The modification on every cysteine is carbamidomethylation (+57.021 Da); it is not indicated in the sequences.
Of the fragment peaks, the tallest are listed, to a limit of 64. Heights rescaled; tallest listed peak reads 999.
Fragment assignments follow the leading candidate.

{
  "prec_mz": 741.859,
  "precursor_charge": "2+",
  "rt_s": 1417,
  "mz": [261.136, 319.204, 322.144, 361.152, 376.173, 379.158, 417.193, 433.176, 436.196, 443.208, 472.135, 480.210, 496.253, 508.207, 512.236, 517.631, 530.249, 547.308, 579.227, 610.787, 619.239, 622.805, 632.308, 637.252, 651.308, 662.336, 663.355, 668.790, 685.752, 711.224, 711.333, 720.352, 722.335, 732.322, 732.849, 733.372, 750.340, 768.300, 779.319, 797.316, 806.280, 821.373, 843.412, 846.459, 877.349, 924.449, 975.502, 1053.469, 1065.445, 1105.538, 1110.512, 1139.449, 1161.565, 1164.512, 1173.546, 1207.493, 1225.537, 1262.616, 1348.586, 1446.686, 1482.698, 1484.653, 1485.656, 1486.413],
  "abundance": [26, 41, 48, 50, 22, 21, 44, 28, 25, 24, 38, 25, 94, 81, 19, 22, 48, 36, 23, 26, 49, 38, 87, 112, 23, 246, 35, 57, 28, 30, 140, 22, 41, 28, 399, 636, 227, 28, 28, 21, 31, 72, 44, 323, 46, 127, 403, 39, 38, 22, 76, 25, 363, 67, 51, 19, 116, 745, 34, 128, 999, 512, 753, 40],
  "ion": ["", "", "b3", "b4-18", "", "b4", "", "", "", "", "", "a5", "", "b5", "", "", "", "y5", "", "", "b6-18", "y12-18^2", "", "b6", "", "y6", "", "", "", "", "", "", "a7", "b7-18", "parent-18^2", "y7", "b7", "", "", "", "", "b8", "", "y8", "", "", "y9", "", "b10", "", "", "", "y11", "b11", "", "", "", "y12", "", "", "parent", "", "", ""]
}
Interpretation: GYTGEELADEVTAK
Assignment confidence: near certain, 99%
Modifications: none
Molecular formula: C63H99N15O26
Theoretical neutral mass: 1481.6886 Da
Share of listed intensity explained: 62%
Backbone bonds with an ion: 10 of 13
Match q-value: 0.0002
Neutral mass: 1481.703 Da

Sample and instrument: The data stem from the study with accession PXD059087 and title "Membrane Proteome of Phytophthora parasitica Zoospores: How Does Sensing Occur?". The biological material was derived from Phytophthora nicotianae. The sample: material: zoospore flagella membrane fraction; time: zoospore stage; medium: V8 liquid medium, then 2% water agar for 7 days, zoospores released in water; extract: membrane-enriched (Mem-PER), SDS-PAGE gel band in-gel tryptic digest. The sample was digested using trypsin. MS/MS acquired on timsTOF Pro.